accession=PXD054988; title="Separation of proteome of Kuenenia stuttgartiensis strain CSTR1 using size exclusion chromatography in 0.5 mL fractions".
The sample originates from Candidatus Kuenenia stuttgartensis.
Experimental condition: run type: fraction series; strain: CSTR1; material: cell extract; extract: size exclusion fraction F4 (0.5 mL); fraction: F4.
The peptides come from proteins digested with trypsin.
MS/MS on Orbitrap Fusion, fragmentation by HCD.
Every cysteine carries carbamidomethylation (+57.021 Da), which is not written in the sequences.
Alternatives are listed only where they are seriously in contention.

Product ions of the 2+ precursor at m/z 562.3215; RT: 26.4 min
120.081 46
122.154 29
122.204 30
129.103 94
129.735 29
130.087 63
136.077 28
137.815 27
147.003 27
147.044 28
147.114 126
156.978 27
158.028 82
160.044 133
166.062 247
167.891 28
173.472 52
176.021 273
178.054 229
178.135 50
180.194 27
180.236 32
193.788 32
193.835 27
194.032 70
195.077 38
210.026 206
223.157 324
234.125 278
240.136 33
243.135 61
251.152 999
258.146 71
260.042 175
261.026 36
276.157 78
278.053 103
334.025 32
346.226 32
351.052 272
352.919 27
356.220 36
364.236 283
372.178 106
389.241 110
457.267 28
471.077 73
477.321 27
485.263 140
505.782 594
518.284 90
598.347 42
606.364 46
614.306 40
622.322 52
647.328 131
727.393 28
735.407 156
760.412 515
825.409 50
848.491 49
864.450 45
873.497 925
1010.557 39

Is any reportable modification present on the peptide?
None.

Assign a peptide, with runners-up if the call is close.
LHILEELEK 99%

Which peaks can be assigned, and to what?
y1-H2O (129.103), y1-NH3 (130.087), y1 (147.114), a2 (223.157), internal LE (243.135), b2 (251.152), y2-H2O (258.146), y2 (276.157), b3-H2O (346.226), internal ILE (356.220), b3 (364.236), internal LEE (372.178), y3 (389.241), b4 (477.321), internal ILEE (485.263), y8^2 (505.782), y4 (518.284), b5 (606.364), y5 (647.328), b6 (735.407), y6 (760.412), b7 (848.491), y7 (873.497), y8 (1010.557)

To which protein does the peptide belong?
Polyribonucleotide nucleotidyltransferase (pnp, A0A6G7GXC4, Kuenenia stuttgartiensis), residues 532 to 540.

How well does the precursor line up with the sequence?
The calculated m/z equals 562.3215; accordingly, the error equals 0.0 ppm.